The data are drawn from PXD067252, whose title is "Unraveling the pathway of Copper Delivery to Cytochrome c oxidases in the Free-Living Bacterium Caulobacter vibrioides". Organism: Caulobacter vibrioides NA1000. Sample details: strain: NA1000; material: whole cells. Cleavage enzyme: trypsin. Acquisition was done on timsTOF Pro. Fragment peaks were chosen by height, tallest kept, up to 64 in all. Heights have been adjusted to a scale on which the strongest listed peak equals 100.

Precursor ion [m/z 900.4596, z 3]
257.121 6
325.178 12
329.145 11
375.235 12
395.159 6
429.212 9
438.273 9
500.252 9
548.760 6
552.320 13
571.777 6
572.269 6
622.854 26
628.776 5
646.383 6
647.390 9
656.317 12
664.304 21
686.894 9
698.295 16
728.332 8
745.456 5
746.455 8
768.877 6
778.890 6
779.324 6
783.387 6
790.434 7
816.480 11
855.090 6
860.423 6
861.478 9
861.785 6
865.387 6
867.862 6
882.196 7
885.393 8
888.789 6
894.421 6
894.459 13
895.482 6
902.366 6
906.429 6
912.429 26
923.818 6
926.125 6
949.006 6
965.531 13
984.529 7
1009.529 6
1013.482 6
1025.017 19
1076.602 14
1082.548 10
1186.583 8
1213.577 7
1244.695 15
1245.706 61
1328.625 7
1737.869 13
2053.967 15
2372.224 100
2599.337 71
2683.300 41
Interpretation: EGPEGDLTLTENAQPALM(ox)AVSLAVTR - 90%
Molecular formula: C114H191N31O42S
Calculated mass: 2698.3484 Da
Explained intensity: 25%
Protein's organism: Caulobacter vibrioides
Order not shown by the fragments: E1-L7, T8-L9, E11-A13, P15-A16, L17-M18, S21-A23, V24-R26
Annotation:
375.235: y3
395.159: b4-H2O
429.212: internal PALM(ox)
500.252: internal PALM(ox)A
622.854: y12++
646.383: y6
686.894: y13++
698.295: b7
745.456: y7
816.480: y8
894.421: b9-H2O
894.459: y17++
912.429: b9
1013.482: b10
1076.602: y10
1244.695: y12
2053.967: b20